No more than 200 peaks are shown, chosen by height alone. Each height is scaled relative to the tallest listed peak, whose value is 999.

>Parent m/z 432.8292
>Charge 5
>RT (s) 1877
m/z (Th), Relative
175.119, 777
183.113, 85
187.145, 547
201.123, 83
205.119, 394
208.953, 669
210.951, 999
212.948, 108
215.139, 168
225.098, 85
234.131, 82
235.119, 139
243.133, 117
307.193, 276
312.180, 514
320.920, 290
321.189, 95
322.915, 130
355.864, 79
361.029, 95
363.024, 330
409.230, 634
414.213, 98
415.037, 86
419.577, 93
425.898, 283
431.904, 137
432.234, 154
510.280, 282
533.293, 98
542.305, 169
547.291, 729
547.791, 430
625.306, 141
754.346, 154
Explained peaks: 175.119 = y1 | 312.180 = y2 | 409.230 = y3 | 205.119 = y3++ | 510.280 = y4 | 625.306 = y5 | 754.346 = y6 | 414.213 = b4 | 542.305 = b5 | 321.189 = b6++ | 547.291 = b10++ | 183.113 = int. VT-H2O | 187.145 = int. TL-CO | 201.123 = int. VT | 215.139 = int. TL | 225.098 = int. SH | 235.119 = int. PH | 243.133 = int. LE | 547.791 = b10++ isotope
Possible identities:
* ARGEKVEVSHVTLEDTPHR, 0.99
Modified residues: none
Chemical formula: C91H150N30O31
Monoisotopic mass: 2159.1083 Da
Backbone bonds with an ion: 10 of 18
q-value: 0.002
Neutral mass: 2159.110 Da
Order not shown by the fragments: A1-E4, E7-H10, V11-L13

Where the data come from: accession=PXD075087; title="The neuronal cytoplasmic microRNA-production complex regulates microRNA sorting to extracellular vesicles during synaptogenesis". Origin (species): Rattus norvegicus. Experimental condition: material: primary embryonic neurons; time: 7 days in vitro; treatment: TRBP antibody immunoprecipitation. Proteolysis was carried out with trypsin. MS instrument: Q Exactive Plus.